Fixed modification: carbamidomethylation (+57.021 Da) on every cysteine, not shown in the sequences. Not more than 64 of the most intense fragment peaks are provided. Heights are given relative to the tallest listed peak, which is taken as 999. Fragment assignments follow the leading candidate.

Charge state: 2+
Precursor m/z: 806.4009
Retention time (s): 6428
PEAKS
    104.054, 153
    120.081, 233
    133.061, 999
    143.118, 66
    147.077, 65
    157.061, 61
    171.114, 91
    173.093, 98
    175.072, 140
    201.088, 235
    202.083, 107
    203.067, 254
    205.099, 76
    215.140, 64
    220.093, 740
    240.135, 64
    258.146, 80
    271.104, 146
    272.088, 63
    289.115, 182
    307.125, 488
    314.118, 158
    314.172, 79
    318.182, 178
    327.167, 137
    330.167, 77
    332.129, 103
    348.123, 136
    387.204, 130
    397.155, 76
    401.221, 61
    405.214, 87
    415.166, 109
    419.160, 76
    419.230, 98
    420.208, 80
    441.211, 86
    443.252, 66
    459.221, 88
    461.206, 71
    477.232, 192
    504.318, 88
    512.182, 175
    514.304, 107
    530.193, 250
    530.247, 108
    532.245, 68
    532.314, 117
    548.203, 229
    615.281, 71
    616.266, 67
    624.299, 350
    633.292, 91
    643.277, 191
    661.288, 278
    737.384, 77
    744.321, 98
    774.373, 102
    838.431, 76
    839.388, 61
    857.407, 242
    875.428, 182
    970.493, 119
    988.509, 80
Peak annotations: {"y1 +N": 133.061, "y2 +S": 220.093, "y3 +S": 307.125, "y4 +L": 420.208, "y5 +G": 477.232, "y6 +F": 624.299, "y7 +L": 737.384, "y8 +T": 838.431, "b2 +EA": 201.088, "b3 +M": 332.129, "b5 +TD": 548.203, "b6 +I": 661.288, "b7 +I": 774.373, "b8 +T": 875.428, "b9 +L": 988.509, "y2-H2O": 202.083, "y2-NH3": 203.067, "y3-H2O": 289.115, "y5-H2O": 459.221, "b3-H2O": 314.118, "b4-H2O": 415.166, "b5-H2O": 530.193, "b6-H2O": 643.277, "b8-H2O": 857.407, "b9-H2O": 970.493, "a2": 173.093, "a6": 633.292, "int. GL-CO": 143.118, "int. SS-CO": 147.077, "int. SS-H2O": 157.061, "int. GL": 171.114, "int. SS": 175.072, "int. FG": 205.099, "int. IT": 215.140, "int. GLS-H2O": 240.135, "int. GLS": 258.146, "int. LFG": 318.182, "int. TDI": 330.167, "int. MTD": 348.123, "int. FGLS": 405.214, "int. AMTD": 419.160, "int. TLFG": 419.230, "int. TDII": 443.252, "int. MTDI": 461.206, "imm(M)": 104.054, "imm(F)": 120.081}
Leading candidate: EAMTDIITLFGLSSN (very strong, 99%)
Elemental formula: C70H114N16O25S; Mass error: +0.7 ppm; Matched intensity: 82%; From protein: Carnitine O-palmitoyltransferase 1, liver isoform (CPT1A, P50416); Protein positions: 756-770; Taxon: Homo sapiens; Stretches of unproven order: E1-A2, T4-D5

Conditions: Origin (species): Homo sapiens. Sample conditions: material: bladder tissue; method: LC-MS/MS, Q Exactive HF. Peptide fragmentation: HCD.